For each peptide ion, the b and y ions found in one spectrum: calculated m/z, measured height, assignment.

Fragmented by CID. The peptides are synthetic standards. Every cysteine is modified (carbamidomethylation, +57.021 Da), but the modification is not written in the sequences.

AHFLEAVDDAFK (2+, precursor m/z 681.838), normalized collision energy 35
-----
(209.1033, 270) b2
(294.1812, 30) y2
(356.1717, 470) b3
(365.2183, 70) y3
(469.2558, 160) b4
(480.2453, 160) y4
(499.7325, 20) b9²⁺
(535.2511, 30) b10²⁺
(595.2722, 160) y5
(598.2984, 240) b5
(646.3195, 230) y11²⁺
(669.3355, 150) b6
(694.3406, 150) y6
(765.3777, 340) y7
(768.4039, 110) b7
(883.4308, 110) b8
(894.4203, 400) y8
(998.4578, 70) b9
(1007.5044, 550) y9
(1069.4949, 60) b10
(1154.5729, 1000) y10
(1216.5634, 80) b11
-----

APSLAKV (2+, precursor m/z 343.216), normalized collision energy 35
-----
(118.0863, 50) y1
(169.0972, 280) b2
(246.1812, 30) y2
(256.1292, 30) b3
(259.1708, 80) y5²⁺
(284.6763, 30) b6²⁺
(307.6972, 1000) y6²⁺
(317.2183, 120) y3
(369.2133, 30) b4
(430.3024, 60) y4
(440.2504, 50) b5
(517.3344, 550) y5
(568.3453, 130) b6
(614.3872, 50) y6
-----

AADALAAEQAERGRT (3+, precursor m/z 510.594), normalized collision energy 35
-----
(258.1085, 70) b3
(309.6695, 20) y5²⁺
(329.1456, 80) b4
(345.1881, 20) y6²⁺
(409.2174, 60) y7²⁺
(442.2296, 200) b5
(473.7387, 120) y8²⁺
(544.7758, 1000) y10²⁺
(584.3038, 30) b7
(601.3178, 320) y11²⁺
(636.8364, 120) y12²⁺
(694.3499, 720) y13²⁺
(729.8684, 70) y14²⁺
-----

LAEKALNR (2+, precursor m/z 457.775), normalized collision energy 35
-----
(175.1190, 170) y1
(185.1284, 310) b2
(221.6366, 40) b4²⁺
(289.1619, 140) y2
(301.1927, 140) y5²⁺
(314.1711, 120) b3
(365.7140, 320) y6²⁺
(370.7187, 20) b7²⁺
(401.2325, 790) y7²⁺
(402.2459, 350) y3
(442.2660, 340) b4
(473.2831, 1000) y4
(513.3031, 130) b5
(601.3780, 480) y5
(626.3872, 70) b6
(730.4206, 390) y6
(740.4301, 70) b7
(801.4577, 50) y7
-----